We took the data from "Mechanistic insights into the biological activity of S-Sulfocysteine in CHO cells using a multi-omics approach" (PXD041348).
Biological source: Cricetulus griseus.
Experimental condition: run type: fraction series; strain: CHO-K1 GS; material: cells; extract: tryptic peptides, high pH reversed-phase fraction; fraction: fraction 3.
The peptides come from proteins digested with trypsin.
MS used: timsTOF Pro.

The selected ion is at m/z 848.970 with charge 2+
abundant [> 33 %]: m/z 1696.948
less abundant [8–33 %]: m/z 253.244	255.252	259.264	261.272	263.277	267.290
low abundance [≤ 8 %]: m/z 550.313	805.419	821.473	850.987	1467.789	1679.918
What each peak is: 821.473 = y(5), 550.313 = b(3), 1696.948 = precursor
Possible identities:
#1 (tmtpro)-SASPSAAGGQQK(tmtpro), probability 0.60
Measured neutral mass: 1695.925 Da